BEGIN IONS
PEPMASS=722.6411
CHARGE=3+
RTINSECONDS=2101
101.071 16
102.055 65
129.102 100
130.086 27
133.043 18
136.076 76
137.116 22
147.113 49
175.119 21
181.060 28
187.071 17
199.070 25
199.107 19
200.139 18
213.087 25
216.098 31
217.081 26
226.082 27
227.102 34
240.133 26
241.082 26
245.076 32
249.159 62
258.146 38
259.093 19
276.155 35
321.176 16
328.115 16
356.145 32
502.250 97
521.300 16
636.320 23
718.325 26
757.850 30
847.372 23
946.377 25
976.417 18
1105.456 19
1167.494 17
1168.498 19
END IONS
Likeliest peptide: QNDGEM[+15.9949]LEKEEESEPEEK (0.90)
Modified residues: oxidation on M6
Elemental formula: C86H136N22O41S
Theoretical neutral mass: 2164.8954 Da
Share of listed intensity explained: 45%
Bonds covered: 7 of 17
Protein match: Calmegin (CLGN, O14967)
Species: Homo sapiens
Fragment ions: 101.071 -> a1, 102.055 -> E immonium, 129.102 -> y1-H2O, 130.086 -> y1-NH3, 147.113 -> y1, 226.082 -> b2-NH3, 258.146 -> y2-H2O, 276.155 -> y2, 356.145 -> int(EPE), 502.250 -> y4, 718.325 -> y6, 847.372 -> y7, 976.417 -> y8, 1105.456 -> y9

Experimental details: The sample analysed here came from Homo sapiens. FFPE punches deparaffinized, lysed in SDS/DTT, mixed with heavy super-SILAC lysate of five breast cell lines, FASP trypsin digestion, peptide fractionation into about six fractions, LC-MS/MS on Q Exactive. Experimental condition: material: breast tumour tissue (FFPE) spiked with super-SILAC mix. The digesting enzyme was trypsin. These are HCD spectra.